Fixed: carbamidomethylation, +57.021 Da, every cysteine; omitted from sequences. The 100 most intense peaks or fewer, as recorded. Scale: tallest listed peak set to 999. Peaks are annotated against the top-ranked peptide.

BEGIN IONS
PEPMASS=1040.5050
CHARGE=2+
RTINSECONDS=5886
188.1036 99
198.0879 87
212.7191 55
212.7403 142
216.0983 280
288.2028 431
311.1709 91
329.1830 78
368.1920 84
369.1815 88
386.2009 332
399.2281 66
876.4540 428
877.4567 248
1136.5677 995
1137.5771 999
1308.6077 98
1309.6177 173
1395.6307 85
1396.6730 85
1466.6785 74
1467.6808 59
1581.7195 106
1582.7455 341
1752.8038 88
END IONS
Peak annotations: 288.2028 y2 | 876.4540 y7 | 1136.5677 y9 | 1308.6077 y11 | 1395.6307 y12 | 1466.6785 y13 | 1581.7195 y14 | 216.0983 b2 | 329.1830 b3 | 386.2009 b4 | 198.0879 b2-18 | 311.1709 b3-18 | 368.1920 b4-18 | 369.1815 b4-17 | 188.1036 a2 | 877.4567 y7 iso1 | 1137.5771 y9 iso1 | 1467.6808 y13 iso1
Proposed peptide: NTLGIDASGDPYPTFQDLR (99%)
Elemental formula: C91H138N24O32 | Cleavages seen: 10 of 18 | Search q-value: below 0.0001 | Order taken from the database: N1-T2, G9-D10, P11-Y12, P13-D17, L18-R19

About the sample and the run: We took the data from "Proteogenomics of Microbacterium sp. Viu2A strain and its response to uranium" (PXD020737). Species sampled: Microbacterium sp. Sample details: strain: Viu2A. The peptides result from digestion with trypsin. Measured on Q Exactive HF.